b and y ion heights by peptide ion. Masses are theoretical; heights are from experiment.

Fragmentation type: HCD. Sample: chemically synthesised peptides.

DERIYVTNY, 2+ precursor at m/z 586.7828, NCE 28
[
182.081  44 y1
296.124  30 y2
339.166  4 b5 2+
388.701  4 b6 2+
397.172  14 y3
401.178  8 b3
439.224  7 b7 2+
496.240  4 y4
514.262  13 b4
659.304  2 y5
677.325  58 b5
776.394  100 b6
877.441  59 b7
928.489  2 y7
991.484  59 b8
]

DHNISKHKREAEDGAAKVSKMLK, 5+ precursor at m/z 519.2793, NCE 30
[
147.113  71 y1
253.093  86 b2
353.220  43 y6 2+
367.136  29 b3
391.237  14 y3
480.220  29 b4
516.815  29 y10 2+
520.922  14 b13 3+
563.608  43 b15 3+
587.287  43 b16 3+
606.364  100 y5
633.347  57 y17 3+
705.056  14 y19 3+
705.433  57 y6
809.390  14 b14 2+
844.909  43 b15 2+
880.427  43 b16 2+
]

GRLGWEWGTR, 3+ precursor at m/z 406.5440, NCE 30
[
175.119  21 y1
214.130  7 b2
260.137  4 y4 2+
276.167  8 y2
285.661  4 b5 2+
327.214  3 b3
333.188  100 y3
350.182  3 b6 2+
384.235  26 b4
443.222  2 b7 2+
519.267  99 y4
570.315  45 b5
648.310  12 y5
699.357  50 b6
]

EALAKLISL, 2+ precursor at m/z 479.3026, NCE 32
[
132.102  64 y1
201.087  28 b2
219.134  100 y2
314.171  7 b3
332.218  3 y3
379.263  3 y7 2+
385.208  5 b4
445.302  2 y4
573.397  25 y5
644.434  37 y6
739.471  6 b7
757.518  11 y7
826.503  2 b8
828.555  1 y8
]

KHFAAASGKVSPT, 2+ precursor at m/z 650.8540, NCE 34
[
120.066  2 y1
217.118  100 y2
266.161  29 b2
304.150  27 y3
413.230  14 b3
449.748  4 b9 2+
484.267  10 b4
499.283  3 b10 2+
518.277  1 y11 2+
531.314  3 y5
542.799  6 b11 2+
555.304  9 b5
586.807  24 y12 2+
588.335  5 y6
591.325  3 b12 2+
626.341  10 b6
675.367  6 y7
713.373  5 b7
746.404  7 y8
770.394  10 b8
817.441  8 y9
888.479  14 y10
898.489  10 b9
997.558  11 b10
1035.547  16 y11
1084.590  17 b11
1172.606  2 y12
]